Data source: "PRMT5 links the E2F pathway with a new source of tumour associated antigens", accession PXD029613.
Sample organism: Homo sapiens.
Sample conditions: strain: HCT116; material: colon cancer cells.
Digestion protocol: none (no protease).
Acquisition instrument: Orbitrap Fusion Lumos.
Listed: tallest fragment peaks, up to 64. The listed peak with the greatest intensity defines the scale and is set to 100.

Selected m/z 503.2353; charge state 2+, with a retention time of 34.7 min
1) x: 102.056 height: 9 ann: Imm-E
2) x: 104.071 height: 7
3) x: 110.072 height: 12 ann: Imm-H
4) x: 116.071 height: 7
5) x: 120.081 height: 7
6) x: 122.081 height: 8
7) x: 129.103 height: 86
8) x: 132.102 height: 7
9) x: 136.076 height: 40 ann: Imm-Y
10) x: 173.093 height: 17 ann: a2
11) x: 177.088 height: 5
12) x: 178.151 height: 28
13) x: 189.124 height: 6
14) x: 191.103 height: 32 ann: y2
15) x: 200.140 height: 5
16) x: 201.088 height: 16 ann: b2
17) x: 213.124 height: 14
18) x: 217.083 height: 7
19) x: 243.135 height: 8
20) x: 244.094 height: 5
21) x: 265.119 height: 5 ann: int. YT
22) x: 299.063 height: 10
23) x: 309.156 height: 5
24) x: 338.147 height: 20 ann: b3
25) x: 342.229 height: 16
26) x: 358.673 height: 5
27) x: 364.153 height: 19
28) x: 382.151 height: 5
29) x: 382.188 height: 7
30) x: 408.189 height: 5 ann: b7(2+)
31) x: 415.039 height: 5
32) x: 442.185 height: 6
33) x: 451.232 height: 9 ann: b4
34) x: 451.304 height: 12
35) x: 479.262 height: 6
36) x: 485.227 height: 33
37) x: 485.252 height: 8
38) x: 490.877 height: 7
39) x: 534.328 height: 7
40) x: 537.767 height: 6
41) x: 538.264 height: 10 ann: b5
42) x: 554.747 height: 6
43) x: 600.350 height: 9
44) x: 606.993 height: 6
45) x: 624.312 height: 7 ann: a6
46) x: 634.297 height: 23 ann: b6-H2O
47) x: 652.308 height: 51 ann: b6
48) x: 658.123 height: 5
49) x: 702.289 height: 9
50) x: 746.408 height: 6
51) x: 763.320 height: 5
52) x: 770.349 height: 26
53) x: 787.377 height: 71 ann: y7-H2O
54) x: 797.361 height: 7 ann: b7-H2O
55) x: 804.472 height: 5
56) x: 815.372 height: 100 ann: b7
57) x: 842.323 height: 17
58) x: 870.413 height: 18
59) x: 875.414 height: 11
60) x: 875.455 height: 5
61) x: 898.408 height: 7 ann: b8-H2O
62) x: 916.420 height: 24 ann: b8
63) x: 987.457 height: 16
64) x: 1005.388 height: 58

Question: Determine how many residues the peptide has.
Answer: 9 residues in total.

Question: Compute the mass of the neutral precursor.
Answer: Subtract 1.00728 from the m/z and multiply the result by 2: 1004.456 Da.

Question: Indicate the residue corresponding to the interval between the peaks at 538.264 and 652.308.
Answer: It works out to 114.044, which fits asparagine (N) (residue mass 114.043).

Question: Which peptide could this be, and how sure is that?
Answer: AEHISNYTA
Certainty: near certain

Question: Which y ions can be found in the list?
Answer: y2.